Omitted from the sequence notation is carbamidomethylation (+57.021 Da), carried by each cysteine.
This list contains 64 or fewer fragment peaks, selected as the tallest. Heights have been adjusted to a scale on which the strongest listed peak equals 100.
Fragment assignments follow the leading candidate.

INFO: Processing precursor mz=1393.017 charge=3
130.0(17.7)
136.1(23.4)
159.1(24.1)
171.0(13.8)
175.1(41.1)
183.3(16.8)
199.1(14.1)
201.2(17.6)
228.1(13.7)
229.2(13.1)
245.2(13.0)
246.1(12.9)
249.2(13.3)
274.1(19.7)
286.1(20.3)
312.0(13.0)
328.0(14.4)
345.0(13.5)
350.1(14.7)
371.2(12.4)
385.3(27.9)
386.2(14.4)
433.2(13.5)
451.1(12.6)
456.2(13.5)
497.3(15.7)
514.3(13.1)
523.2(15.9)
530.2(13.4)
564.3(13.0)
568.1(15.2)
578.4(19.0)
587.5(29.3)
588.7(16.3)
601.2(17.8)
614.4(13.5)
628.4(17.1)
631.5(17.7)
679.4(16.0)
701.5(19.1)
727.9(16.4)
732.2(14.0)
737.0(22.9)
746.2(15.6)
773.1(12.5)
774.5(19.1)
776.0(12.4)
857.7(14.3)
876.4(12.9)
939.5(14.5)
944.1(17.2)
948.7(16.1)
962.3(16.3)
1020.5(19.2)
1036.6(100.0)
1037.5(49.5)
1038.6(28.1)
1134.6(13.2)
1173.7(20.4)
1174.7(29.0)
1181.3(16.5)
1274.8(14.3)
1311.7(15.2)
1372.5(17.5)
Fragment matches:
136.1: immonium Y
159.1: immonium W
171.0: b2+
175.1: y1+
286.1: b3+
385.3: y3+
514.3: b5+
587.5: b10++ or y10++
701.5: b12++
737.0: b13++
774.5: b7+
776.0: y13++
857.7: y14++
939.5: y8+
1036.6: y9+
1037.5: y9+ isotope
1173.7: y10+
1274.8: y11+
Top candidate: VADIDLFDHM(ox)NNAVYWTVVEDYLYTHPELLAQPLR, fairly high
Elemental formula: C192H282N46O57S | Theoretical neutral mass: 4176.0303 Da | Matched intensity: 40% | Cleavages seen: 14 of 34 | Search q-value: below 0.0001 | Precursor neutral mass: 4176.029 Da | Order not shown by the fragments: V1-A2, I4-D5, L6-F7, D8-N12, V14-D21, L23-Y24, E28-Q32, P33-L34

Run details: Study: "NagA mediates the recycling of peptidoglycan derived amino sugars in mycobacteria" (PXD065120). The sample under study is from Mycolicibacterium smegmatis. Sample conditions: material: whole cells; medium: Middlebrook 7H9; time: mid-exponential phase (OD600 0.8); genotype: nagA deletion mutant. The proteins underwent trypsin digestion. The experiment used Orbitrap Fusion as its mass spectrometer. Fragment tolerance: 0.5 m/z.